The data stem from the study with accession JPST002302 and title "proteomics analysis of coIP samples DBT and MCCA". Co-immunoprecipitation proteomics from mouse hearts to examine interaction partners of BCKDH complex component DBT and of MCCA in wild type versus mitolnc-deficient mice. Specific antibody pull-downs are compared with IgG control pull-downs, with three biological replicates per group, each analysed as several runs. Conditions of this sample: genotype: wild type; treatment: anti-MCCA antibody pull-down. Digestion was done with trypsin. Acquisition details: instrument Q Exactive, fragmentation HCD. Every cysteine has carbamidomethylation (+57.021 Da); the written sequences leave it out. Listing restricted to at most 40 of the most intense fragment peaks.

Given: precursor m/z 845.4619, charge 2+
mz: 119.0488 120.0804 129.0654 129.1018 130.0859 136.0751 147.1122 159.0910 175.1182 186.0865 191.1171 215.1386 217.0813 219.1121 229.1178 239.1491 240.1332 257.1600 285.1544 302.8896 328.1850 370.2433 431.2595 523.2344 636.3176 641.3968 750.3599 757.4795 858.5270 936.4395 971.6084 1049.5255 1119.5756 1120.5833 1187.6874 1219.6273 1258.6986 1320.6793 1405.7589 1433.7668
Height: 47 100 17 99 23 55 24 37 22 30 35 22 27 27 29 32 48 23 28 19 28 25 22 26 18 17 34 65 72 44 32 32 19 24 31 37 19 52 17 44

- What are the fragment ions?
  129.1018 (y1-H2O); 130.0859 (y1-NH3); 147.1122 (y1); 159.0910 (immonium W); 239.1491 (b2-H2O); 240.1332 (b2-NH3); 257.1600 (b2); 370.2433 (b3); 523.2344 (y5); 636.3176 (y6); 641.3968 (b6); 750.3599 (y7); 936.4395 (y8); 1049.5255 (y9); 1219.6273 (y11); 1320.6793 (y12); 1433.7668 (y13)

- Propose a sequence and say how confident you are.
  KQITGLLWNLSSSDK 0.99

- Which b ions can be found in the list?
  b2, b3 and b6.

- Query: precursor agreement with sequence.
  The error is -0.3 ppm, given a calculated m/z of 845.4621.

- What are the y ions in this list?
  y1, y5, y6, y7, y8, y9, y11, y12 and y13.